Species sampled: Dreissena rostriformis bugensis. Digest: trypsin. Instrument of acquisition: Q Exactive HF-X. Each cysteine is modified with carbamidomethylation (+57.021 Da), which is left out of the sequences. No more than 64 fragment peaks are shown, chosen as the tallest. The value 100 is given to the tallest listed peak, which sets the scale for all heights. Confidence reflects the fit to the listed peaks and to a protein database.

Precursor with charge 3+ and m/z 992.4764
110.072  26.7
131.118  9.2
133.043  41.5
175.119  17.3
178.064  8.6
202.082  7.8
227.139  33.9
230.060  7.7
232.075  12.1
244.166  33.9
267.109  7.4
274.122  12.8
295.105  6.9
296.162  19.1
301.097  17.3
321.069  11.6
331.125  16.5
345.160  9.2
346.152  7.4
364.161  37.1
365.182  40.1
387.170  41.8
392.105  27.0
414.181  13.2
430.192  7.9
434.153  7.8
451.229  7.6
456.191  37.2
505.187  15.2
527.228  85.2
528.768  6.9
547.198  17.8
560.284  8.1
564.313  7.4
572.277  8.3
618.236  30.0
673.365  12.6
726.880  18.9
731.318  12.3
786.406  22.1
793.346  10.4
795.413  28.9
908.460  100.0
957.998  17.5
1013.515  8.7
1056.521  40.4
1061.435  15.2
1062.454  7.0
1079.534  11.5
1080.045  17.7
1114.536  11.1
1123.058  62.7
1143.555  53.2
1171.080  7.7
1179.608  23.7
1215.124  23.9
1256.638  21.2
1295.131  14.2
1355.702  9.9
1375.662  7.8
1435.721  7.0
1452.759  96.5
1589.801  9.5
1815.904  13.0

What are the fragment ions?
110.072 -> imm. H | 133.043 -> imm. C(cam) | 175.119 -> y1 | 202.082 -> internal-SN | 227.139 -> b2 | 232.075 -> internal-CA | 267.109 -> internal-EH | 274.122 -> internal-LC | 321.069 -> internal-CC | 331.125 -> internal-SNE | 345.160 -> internal-CAI | 346.152 -> internal-PEH-H2O | 364.161 -> internal-PEH | 387.170 -> b3 | 392.105 -> internal-CCA | 430.192 -> internal-SNEV | 434.153 -> internal-LCC | 451.229 -> y3 | 505.187 -> internal-LCCA | 528.768 -> y9++ | 547.198 -> b4 | 560.284 -> internal-PEHPV | 564.313 -> y4 | 572.277 -> y10++ | 618.236 -> b5 | 673.365 -> internal-PEHPVI | 726.880 -> y13++ | 731.318 -> b6 | 786.406 -> y14-H2O++ | 795.413 -> y14++ | 908.460 -> y16++ | 957.998 -> y17++ | 1013.515 -> y18-H2O++ | 1056.521 -> y9 | 1061.435 -> b9 | 1079.534 -> y19++ | 1080.045 -> y19++ isotope | 1114.536 -> y20-NH3++ | 1123.058 -> y20++ | 1143.555 -> y10 | 1171.080 -> y21-NH3++ | 1179.608 -> y21++ | 1215.124 -> y22++ | 1256.638 -> y11 | 1295.131 -> y23++ | 1355.702 -> y12 | 1435.721 -> y13-NH3 | 1452.759 -> y13 | 1589.801 -> y14 | 1815.904 -> y16

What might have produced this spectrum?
{"(+42.01)-ALCCAISNEVPEHPVISPNSGHIFER": "99%"}

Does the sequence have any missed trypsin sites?
Missed cleavages: none.

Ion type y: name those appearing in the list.
y1, y3, y4, y9, y10, y11, y12, y13, y14, y16, y17, y19, y20, y21, y22 and y23.

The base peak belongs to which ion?
m/z 908.460 is due to y16++, that is, the last 16 residues (PEHPVISPNSGHIFER), charge 2+.